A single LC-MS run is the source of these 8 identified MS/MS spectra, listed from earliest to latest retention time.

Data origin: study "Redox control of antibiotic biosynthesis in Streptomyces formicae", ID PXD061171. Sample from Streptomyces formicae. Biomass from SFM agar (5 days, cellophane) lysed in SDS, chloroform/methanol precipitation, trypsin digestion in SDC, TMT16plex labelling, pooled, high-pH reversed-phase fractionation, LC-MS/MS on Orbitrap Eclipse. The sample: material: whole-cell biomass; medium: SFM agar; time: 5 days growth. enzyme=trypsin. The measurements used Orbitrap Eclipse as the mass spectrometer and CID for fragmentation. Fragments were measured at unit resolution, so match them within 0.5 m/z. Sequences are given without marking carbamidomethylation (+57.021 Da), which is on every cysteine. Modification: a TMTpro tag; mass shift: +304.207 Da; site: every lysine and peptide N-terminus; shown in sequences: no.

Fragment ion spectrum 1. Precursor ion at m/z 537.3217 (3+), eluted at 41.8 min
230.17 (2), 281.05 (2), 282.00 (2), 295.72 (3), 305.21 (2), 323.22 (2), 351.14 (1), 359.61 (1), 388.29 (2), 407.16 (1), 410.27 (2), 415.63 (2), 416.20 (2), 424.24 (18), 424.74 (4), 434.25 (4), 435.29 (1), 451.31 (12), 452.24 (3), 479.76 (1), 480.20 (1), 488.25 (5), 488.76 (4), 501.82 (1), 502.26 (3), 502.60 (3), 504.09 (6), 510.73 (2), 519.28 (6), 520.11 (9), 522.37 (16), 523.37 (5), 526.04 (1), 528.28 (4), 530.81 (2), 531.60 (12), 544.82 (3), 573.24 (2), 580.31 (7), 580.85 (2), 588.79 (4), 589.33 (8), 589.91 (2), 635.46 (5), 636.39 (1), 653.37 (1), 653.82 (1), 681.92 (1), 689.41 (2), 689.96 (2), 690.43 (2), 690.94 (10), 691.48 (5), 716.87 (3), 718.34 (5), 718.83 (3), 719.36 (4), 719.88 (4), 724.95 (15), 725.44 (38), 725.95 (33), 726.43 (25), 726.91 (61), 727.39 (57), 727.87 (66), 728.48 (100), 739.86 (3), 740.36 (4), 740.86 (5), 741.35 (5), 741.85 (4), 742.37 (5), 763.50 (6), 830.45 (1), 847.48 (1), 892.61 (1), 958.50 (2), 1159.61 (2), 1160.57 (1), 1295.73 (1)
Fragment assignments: {"y1 +K": 451.31, "y2 +A": 522.37, "y3 +L": 635.46, "y4 +Q": 763.50, "y7^2 +RQE": 589.33, "b1 +E": 434.25, "b2^2 +R": 295.72, "b3 +Q": 718.34, "b4 +E": 847.48, "b4^2": 424.24, "b5^2 +Q": 488.25, "b6^2 +L": 544.82, "b7 +A": 1159.61, "b5-17": 958.50, "precursor-18^3": 531.60, "b1+i": 435.29, "y1+i": 452.24, "y2+i": 523.37, "y3+i": 636.39, "b7+i": 1160.57}
Sequence: ERQEQLAK (confidence 90%)
Mods: only the fixed ones; Observed mass: 1608.943 Da; Residues whose order the peaks leave open: none

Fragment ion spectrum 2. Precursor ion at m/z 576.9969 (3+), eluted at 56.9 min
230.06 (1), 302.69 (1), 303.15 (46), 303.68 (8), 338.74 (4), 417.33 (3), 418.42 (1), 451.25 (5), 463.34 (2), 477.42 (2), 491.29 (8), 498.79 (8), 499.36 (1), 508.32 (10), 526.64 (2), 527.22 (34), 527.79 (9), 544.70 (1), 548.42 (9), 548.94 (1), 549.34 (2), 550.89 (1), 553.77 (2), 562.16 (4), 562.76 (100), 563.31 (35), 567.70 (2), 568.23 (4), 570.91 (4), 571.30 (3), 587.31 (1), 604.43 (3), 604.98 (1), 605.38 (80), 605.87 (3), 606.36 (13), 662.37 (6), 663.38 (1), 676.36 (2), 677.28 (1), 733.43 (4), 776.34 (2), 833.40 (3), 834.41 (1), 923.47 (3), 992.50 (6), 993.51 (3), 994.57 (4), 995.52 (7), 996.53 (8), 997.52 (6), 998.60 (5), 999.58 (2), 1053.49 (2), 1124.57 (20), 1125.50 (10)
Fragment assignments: {"y1 +K": 451.25, "y2 +G": 508.32, "y3 +P": 605.38, "y3^2": 303.15, "y4 +A": 676.36, "y4^2": 338.74, "y5 +G": 733.43, "y7^2 +GY": 477.42, "b6": 833.40, "b6^2": 417.33, "b7 +Y": 996.53, "b7^2": 498.79, "b9 +GA": 1124.57, "b9^2": 562.76, "b8^2 or y8^2": 527.22, "b6+i": 834.41, "b7+i": 997.52, "b9+i": 1125.50}
Sequence: GESVVGYGAPGK (confidence 99%)
Mods: only the fixed ones; Observed mass: 1727.969 Da; Residues whose order the peaks leave open: G1-V5

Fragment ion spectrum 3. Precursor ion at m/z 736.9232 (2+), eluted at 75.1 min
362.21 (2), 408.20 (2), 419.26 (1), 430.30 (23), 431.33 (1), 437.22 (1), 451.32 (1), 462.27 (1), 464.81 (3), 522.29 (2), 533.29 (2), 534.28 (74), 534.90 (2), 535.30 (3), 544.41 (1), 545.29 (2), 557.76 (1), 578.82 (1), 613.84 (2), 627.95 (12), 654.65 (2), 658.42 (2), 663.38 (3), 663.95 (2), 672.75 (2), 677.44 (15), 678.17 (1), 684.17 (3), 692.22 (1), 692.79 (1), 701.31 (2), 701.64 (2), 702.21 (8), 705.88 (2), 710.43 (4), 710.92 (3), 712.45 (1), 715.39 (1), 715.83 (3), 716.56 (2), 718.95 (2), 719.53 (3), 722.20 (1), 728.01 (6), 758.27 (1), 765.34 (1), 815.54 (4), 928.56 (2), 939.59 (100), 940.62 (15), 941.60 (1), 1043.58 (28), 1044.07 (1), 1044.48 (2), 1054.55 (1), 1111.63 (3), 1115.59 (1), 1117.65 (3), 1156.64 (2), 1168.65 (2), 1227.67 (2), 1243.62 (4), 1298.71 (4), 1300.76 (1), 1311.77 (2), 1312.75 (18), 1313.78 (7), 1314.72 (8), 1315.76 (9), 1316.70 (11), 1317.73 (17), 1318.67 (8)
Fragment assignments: {"y4": 430.30, "y9": 939.59, "y11 +GD": 1111.63, "b3 +GGD": 534.28, "b5 +PA": 702.21, "b6 +L": 815.54, "b7 +L": 928.56, "b8 +D": 1043.58, "b10 +LA": 1227.67, "b11 +A": 1298.71, "precursor-18^2": 728.01, "y4+i": 431.33, "y9+i": 940.62}
Sequence: GGDPALLDLAAR (confidence 99%)
Mods: only the fixed ones; Observed mass: 1471.832 Da; Residues whose order the peaks leave open: G2-D3, P4-A5, L9-A10

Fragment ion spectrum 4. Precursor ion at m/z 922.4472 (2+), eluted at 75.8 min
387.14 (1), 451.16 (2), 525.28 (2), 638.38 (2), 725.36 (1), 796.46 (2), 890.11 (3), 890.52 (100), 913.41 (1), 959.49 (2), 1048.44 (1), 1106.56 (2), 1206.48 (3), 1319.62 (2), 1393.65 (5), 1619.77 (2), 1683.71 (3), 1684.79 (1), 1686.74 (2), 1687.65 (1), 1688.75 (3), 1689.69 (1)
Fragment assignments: {"y3 +M[Oxidation]ER": 451.16, "y10": 1206.48, "b2 +GY": 525.28, "b3 +I": 638.38, "b4 +S": 725.36, "b5 +A": 796.46, "b6 +Y": 959.49, "b7 +F": 1106.56, "b10 +ATD": 1393.65}
Sequence: GYISAYFATDM[Oxidation]ER (confidence 90%)
Mods: oxidation on M11; Observed mass: 1842.880 Da; Residues whose order the peaks leave open: G1-Y2, A8-D10, M11-R13

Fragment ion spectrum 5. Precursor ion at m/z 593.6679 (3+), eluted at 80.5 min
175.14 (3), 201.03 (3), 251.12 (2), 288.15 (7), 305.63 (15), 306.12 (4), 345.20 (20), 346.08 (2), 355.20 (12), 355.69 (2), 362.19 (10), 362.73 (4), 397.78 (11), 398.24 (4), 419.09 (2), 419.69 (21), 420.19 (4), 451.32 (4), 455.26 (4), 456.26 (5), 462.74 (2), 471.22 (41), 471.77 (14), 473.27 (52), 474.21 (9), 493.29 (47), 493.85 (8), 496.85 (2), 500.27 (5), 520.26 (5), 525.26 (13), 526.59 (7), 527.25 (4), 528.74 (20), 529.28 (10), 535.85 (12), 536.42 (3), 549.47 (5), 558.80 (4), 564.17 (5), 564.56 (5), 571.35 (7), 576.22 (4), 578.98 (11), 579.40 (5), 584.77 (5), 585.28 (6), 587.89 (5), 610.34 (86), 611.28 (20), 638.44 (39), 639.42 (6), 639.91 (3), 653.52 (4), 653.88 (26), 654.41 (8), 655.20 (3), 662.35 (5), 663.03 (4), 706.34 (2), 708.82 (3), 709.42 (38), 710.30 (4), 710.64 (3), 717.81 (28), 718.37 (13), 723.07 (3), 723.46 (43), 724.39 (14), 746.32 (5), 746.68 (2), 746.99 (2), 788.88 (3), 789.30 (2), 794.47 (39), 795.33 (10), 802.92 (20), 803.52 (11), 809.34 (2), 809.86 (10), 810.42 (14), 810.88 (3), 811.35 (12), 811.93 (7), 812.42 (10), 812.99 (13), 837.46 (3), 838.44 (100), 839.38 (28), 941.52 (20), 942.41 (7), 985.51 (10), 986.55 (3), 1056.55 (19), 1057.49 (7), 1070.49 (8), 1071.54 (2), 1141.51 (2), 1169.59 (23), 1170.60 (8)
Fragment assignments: {"y1 +R": 175.14, "y2 +L": 288.15, "y3 +G": 345.20, "y4 +Q": 473.27, "y5 +H": 610.34, "y5^2": 305.63, "y6 +L": 723.46, "y7 +A": 794.47, "y7^2": 397.78, "y8 +F": 941.52, "y8^2": 471.22, "y9 +E": 1070.49, "y9^2": 535.85, "y10 +A": 1141.51, "y10^2": 571.35, "b2 +GY": 525.26, "b3 +L": 638.44, "b4^2 +A": 355.20, "b5 +E": 838.44, "b6 +F": 985.51, "b6^2": 493.29, "b7 +A": 1056.55, "b7^2": 528.74, "b8 +L": 1169.59, "b8^2": 585.28, "b9^2 +H": 653.88, "b10^2 +Q": 717.81, "b12^2 +GL": 802.92, "y4-18": 455.26, "y4-17": 456.26, "a5": 810.42, "b1 or y6^2": 362.19, "b4 or y12^2": 709.42, "y4+i": 474.21, "y5+i": 611.28, "b3+i": 639.42, "y6+i": 724.39, "y7+i": 795.33, "b5+i": 839.38, "y8+i": 942.41, "b6+i": 986.55, "b7+i": 1057.49, "y9+i": 1071.54, "b8+i": 1170.60}
Sequence: GYLAEFALHQGLR (confidence 99%)
Mods: only the fixed ones; Observed mass: 1777.982 Da; Residues whose order the peaks leave open: G1-Y2

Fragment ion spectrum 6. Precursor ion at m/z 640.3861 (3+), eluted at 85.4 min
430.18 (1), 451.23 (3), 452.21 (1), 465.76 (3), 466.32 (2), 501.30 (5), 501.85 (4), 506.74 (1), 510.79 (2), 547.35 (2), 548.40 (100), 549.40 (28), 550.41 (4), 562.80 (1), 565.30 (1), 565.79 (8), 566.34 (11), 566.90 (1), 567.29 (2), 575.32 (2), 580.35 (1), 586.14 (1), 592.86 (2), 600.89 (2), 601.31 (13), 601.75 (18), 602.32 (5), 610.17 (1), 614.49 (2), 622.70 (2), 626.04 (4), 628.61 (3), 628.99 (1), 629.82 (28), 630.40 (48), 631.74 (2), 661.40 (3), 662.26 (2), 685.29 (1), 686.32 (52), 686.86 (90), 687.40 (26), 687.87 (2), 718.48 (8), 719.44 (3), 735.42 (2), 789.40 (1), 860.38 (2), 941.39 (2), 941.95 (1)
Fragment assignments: {"y1 +K": 451.23, "y2 +P": 548.40, "y3 +L": 661.40, "y4 +G": 718.48, "b7^2": 465.76, "b8^2 +A": 501.30, "b9^2 +E": 565.79, "b10^2 +A": 601.75, "b11^2 +G": 629.82, "b12^2 +L": 686.86, "y1+i": 452.21, "y2+i": 549.40, "y3+i": 662.26, "y4+i": 719.44}
Sequence: EAIAAVAAEAGLPK (confidence 90%)
Mods: only the fixed ones; Observed mass: 1918.136 Da; Residues whose order the peaks leave open: E1-A7

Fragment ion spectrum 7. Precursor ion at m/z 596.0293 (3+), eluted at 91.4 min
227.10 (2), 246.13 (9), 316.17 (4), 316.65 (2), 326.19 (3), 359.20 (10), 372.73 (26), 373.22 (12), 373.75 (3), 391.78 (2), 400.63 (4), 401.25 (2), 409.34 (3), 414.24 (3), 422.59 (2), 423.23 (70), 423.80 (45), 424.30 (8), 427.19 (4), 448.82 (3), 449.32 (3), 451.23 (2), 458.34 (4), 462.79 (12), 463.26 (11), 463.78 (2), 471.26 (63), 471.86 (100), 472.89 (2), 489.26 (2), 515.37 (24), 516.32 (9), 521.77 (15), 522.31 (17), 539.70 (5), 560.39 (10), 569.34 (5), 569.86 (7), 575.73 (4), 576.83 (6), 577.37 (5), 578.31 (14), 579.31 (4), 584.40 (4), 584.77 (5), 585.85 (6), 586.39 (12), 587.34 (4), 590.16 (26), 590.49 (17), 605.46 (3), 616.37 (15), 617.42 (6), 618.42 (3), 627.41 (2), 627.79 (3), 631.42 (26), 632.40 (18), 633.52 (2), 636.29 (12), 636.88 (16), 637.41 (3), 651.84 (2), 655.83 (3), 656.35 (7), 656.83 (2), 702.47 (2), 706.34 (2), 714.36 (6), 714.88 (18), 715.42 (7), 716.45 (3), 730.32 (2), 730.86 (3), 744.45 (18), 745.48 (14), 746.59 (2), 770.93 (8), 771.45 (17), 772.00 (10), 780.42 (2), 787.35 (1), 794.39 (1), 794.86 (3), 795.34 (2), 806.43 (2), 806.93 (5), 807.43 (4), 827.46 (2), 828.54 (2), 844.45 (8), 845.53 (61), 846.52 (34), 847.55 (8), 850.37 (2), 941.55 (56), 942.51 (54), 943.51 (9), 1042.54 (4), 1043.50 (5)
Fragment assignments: {"y2 +AR": 246.13, "y3 +L": 359.20, "y4 +V": 458.34, "y5 +G": 515.37, "y6 +T": 616.37, "y7 +V": 715.42, "y8 +E": 844.45, "y8^2": 423.23, "y9 +P": 941.55, "y9^2": 471.26, "y10 +T": 1042.54, "y10^2": 521.77, "y11^2 +L": 578.31, "b2 +LA": 489.26, "b3 +A": 560.39, "b4 +A": 631.42, "b5 +L": 744.45, "b5^2": 372.73, "b6 +T": 845.53, "b9^2 +PEV": 585.85, "b10^2 +T": 636.88, "b12^2 +GV": 714.88, "b13^2 +L": 771.45, "precursor-18^3": 590.16, "y5+i": 516.32, "y6+i": 617.42, "b6+i": 846.52}
Sequence: LAAALTPEVTGVLAR (confidence 99%)
Mods: only the fixed ones; Observed mass: 1785.066 Da; Residues whose order the peaks leave open: L1-A2, A14-R15

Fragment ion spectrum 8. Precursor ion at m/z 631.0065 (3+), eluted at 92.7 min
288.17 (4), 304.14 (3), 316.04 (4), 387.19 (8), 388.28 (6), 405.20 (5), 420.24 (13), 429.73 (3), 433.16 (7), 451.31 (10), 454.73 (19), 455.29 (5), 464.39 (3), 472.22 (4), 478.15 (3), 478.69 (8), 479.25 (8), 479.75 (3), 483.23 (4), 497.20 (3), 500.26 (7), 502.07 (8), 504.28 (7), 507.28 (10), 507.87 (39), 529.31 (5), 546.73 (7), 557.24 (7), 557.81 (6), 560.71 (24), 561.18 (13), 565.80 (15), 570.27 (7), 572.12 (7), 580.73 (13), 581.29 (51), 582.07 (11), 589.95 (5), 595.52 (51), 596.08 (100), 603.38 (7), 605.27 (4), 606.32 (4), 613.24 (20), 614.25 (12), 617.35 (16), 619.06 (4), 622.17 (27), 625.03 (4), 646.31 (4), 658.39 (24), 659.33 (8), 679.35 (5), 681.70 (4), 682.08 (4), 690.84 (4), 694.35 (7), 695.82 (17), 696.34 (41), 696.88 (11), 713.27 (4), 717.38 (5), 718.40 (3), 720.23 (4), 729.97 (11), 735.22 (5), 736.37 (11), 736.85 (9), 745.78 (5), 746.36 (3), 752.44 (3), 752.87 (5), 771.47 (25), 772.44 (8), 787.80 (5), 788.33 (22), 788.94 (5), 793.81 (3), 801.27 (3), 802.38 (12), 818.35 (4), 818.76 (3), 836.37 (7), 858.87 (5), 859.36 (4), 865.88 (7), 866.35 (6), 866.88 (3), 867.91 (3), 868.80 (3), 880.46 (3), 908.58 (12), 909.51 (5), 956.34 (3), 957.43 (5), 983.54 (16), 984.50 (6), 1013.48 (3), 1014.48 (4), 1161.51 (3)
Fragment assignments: {"y2 +LR": 288.17, "y4 +QL": 529.31, "y5 +E": 658.39, "y6 +I": 771.47, "y7 +H": 908.58, "y7^2": 454.73, "y11^2": 736.37, "b1 +D": 420.24, "b2 +W": 606.32, "b4 +ET": 836.37, "b5 +F": 983.54, "b6^2 +H": 560.71, "b7^2 +I": 617.35, "b10^2 +EQL": 802.38, "b3-18": 717.38, "b4-18": 818.35, "y5+i": 659.33, "b3-18+i": 718.40, "y6+i": 772.44, "y7+i": 909.51, "b5+i": 984.50}
Sequence: DWETFHIEQLLR (confidence 99%)
Mods: only the fixed ones; Observed mass: 1889.998 Da; Residues whose order the peaks leave open: E3-T4, Q9-L10, L11-R12